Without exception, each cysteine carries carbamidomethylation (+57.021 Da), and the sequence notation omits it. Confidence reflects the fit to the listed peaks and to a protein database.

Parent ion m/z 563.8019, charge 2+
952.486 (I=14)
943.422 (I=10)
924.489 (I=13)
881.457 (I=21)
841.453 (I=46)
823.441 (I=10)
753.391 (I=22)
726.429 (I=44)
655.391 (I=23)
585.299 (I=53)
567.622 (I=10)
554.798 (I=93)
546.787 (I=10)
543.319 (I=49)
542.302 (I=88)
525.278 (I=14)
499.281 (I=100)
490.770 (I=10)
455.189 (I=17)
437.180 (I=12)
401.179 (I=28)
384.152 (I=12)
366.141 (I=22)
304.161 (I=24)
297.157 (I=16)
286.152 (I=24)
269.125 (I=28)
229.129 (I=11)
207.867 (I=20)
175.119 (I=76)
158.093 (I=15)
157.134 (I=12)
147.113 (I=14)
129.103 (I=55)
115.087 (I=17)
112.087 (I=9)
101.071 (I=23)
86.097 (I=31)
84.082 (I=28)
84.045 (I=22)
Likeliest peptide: ERDALPAQAR [very high, 99%]
Intensity explained: 75% | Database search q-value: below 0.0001
Fragment annotation: y9 2+ 499.28; p-H2O 2+ 554.80; y5 542.30; y1 175.12; b5 585.30; y8 841.45; y7 726.43; immonium L/I 86.10; b2-NH3 269.13; b3 401.18; b2 286.15; immonium Q 101.07; y6 655.39; immonium E-H2O 84.05; b7 753.39; b8 881.46; b4-NH3 455.19; internal PAQ 297.16; y1-NH3 158.09; y5-NH3 525.28; b9 952.49; a9 924.49; b3-NH3 384.15; y2-NH3 229.13; y8-H2O 823.44; y9-NH3 2+ 490.77; immonium R-NH3 112.09

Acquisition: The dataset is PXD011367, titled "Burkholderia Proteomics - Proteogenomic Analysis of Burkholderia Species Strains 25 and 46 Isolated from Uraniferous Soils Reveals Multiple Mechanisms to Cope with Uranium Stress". Organism(s): Burkholderia sp. H5.7(2011). Experimental condition: strain: SRS-46; genome: SAMN08567954; material: cells; treatment: untreated (no uranium); dose: 0 µM uranium; time: 1 day; medium: 4 M medium with 0.04% yeast extract. Protease: trypsin. The mass spectrometer was Q Exactive.